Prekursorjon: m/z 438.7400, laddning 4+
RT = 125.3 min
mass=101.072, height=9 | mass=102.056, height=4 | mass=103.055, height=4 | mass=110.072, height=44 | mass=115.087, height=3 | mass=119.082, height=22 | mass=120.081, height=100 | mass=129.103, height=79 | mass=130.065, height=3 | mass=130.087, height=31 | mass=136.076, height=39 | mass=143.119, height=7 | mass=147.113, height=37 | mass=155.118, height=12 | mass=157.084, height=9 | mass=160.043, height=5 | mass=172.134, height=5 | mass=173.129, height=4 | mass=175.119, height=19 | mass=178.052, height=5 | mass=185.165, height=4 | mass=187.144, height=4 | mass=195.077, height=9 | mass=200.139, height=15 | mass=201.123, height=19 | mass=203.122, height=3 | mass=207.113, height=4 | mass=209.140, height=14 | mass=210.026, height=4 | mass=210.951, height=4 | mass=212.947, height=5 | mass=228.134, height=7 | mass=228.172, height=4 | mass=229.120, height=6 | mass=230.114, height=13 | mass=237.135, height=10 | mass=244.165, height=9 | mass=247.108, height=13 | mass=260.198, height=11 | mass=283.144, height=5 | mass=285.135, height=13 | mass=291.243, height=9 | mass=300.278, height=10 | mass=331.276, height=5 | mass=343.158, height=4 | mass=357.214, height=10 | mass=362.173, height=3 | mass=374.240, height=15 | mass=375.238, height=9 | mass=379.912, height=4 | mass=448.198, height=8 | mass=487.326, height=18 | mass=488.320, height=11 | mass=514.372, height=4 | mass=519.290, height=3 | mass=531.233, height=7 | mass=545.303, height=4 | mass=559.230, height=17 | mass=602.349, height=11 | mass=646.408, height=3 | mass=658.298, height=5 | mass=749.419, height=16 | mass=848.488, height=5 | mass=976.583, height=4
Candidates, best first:
1. TQYFHVKVFDINLK | 90%
Explained intensity: 70% | Bonds covered: 9 of 13 | Precursor neutral mass: 1750.931 Da | Order not fixed by the main ion series: T1-Q2, Y3-V6
Fragment ions: {"101.07": "Imm-Q", "110.07": "Imm-H", "120.08": "Imm-F", "129.10": "y_1-H2O", "130.09": "y_1-NH3", "136.08": "Imm-Y", "147.11": "y_1", "200.14": "int. IN-CO", "201.12": "int. DI-CO", "209.14": "int. HV-CO", "228.13": "int. IN", "228.17": "int. VK", "229.12": "int. DI", "230.11": "b_2", "237.14": "int. HV", "244.17": "y_4++", "260.20": "y_2", "285.14": "int. FH", "357.21": "y_3-NH3", "362.17": "int. VFD", "374.24": "y_3", "375.24": "int. KVF", "448.20": "int. YFH", "487.33": "y_4", "602.35": "y_5", "749.42": "y_6", "848.49": "y_7", "976.58": "y_8"}

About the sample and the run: Source species: Homo sapiens. Sample details: material: peripheral blood mononuclear cells; treatment: inflammatory stimulation; extract: nuclear proteins; method: Q Exactive LC-MS/MS. Cleavage enzyme: trypsin. For these spectra the fragmentation method was HCD.